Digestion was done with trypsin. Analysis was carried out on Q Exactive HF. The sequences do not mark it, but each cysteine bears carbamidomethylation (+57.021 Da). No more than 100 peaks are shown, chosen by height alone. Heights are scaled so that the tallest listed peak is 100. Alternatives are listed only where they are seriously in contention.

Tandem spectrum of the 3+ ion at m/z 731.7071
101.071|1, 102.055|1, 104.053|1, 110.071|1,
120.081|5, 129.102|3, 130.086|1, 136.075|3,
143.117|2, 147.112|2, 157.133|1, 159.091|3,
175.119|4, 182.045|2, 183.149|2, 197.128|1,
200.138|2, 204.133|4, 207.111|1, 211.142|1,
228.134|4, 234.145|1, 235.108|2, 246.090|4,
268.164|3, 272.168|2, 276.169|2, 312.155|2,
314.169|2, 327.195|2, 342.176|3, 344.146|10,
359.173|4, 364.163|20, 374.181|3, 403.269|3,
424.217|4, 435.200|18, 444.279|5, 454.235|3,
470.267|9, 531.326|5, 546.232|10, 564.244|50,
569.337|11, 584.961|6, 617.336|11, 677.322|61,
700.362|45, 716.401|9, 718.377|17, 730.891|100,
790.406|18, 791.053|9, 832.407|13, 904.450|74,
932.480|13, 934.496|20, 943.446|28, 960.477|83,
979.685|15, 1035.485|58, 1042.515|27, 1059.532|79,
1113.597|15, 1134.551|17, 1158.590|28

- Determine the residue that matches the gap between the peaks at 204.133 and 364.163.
  The match is cysteine (C) with carbamidomethylation: gap 160.030, residue mass 160.031.

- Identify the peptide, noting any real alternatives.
  DDLFKVNAGVVMNLIEACGK, secure, 99%

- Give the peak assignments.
  960.477 (b9); 1059.532 (b10); 904.450 (y8); 677.322 (y6); 1035.485 (y9); 564.244 (y5); 700.362 (b6-18); 1158.590 (b11); 943.446 (b9-17); 1042.515 (b10-17); 364.163 (y3); 790.406 (y7); 435.200 (y4); 718.377 (b6); 1134.551 (y10); 832.407 (b7); 932.480 (a9); 344.146 (b3); 546.232 (y5-18); 120.081 (F immonium); 246.090 (internal MN); 228.134 (internal NL); 359.173 (internal MNL); 204.133 (y2); 342.176 (internal VNAG); 129.102 (y1-18); 200.138 (internal NL-28); 314.169 (internal IEA); 147.112 (y1); 276.169 (internal FK); 104.053 (M immonium); 130.086 (y1-17); 102.055 (E immonium)

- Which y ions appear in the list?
  y1, y2, y3, y4, y5, y6, y7, y8, y9 and y10.

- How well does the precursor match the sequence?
  Theoretical m/z 731.7063; mass error +1.1 ppm.

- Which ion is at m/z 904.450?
  The peak at m/z 904.450 comes from y8, that is, the last 8 residues (NLIEACGK), charge 1+.